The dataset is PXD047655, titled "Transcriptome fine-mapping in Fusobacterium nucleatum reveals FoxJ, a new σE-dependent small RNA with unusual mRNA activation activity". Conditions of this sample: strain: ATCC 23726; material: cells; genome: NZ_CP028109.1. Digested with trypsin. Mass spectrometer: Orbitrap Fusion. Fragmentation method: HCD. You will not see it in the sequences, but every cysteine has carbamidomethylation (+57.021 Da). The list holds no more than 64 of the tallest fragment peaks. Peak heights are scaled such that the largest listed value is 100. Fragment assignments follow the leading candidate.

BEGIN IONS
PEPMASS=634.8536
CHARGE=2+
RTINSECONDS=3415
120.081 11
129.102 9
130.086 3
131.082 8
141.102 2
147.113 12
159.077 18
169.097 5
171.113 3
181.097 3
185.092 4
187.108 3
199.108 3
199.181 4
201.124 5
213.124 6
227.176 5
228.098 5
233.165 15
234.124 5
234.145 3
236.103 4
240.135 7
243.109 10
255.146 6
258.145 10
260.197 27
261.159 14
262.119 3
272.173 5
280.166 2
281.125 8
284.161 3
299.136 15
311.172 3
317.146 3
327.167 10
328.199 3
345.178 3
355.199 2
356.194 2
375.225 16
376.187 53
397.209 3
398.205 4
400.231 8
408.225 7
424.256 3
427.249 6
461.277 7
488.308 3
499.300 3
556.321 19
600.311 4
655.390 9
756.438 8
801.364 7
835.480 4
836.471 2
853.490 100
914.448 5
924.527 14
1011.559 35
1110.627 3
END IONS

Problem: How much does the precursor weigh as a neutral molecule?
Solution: Computed: 1267.693 Da. Method: (m/z − 1.00728) × 2.

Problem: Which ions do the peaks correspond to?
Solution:
- 272.173: y2+
- 400.231: y4+
- 499.300: y5+
- 556.321: y6+
- 655.390: y7+
- 328.199: y7++
- 756.438: y8+
- 853.490: y9+
- 427.249: y9++
- 924.527: y10+
- 1011.559: y11+
- 1110.627: y12+
- 159.077: b2+
- 258.145: b3+
- 345.178: b4+
- 255.146: y2-NH3+
- 835.480: y9-H2O+
- 836.471: y9-NH3+
- 240.135: b3-H2O+
- 327.167: b4-H2O+
- 398.205: b5-H2O+
- 131.082: a2+
- 141.102: AP-CO internal
- 169.097: AP internal
- 171.113: AV internal
- 181.097: PT-H2O internal
- 187.108: VS internal
- 199.108: PT internal
- 201.124: TV internal
- 355.199: VSAP internal

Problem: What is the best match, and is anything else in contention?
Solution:
#1 SAVSAPTVGVGAPR (very strong, 99%)

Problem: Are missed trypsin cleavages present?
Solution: No missed sites.